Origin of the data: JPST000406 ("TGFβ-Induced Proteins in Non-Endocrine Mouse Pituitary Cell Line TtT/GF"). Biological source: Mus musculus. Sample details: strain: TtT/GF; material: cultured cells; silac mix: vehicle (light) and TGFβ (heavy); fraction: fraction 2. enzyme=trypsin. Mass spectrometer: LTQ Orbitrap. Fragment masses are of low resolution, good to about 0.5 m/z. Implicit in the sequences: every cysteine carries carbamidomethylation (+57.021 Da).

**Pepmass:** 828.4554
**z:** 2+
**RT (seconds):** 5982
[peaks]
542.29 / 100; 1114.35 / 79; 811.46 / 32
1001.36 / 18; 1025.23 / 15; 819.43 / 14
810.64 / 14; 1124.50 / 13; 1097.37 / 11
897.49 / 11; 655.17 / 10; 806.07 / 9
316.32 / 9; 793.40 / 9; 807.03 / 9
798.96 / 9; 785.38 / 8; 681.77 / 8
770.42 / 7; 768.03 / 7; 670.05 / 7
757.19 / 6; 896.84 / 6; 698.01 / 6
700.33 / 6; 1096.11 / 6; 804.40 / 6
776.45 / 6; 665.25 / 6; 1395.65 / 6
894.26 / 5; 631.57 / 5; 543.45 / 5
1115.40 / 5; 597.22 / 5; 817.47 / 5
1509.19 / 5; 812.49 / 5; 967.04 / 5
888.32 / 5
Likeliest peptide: LFGDVVQELLPEYK[+6.0201]
Confidence: 99%
Formula: C72[13C]6H120N16O23
Calculated mass: 1654.8914 Da
Intensity explained: 61%
Bonds covered: 9 of 13
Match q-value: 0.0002
Protein: DNA replication licensing factor MCM7 (Mcm7, Q61881)
Observed mass: 1654.896 Da
Stretches of unproven order: L1-F2, D4-V5, P11-E12, Y13-K14
Assignments: y4 542.29 | b10 1114.35 | b9 1001.36 | y8 1025.23 | precursor-18^2+ 819.43 | y9 1124.50 | b10-17 1097.37 | y7 897.49 | y5 655.17 | y2 316.32 | y11^2+ 670.05 | y12 1395.65 | y4 13C 543.45 | b10 13C 1115.40 | b8 888.32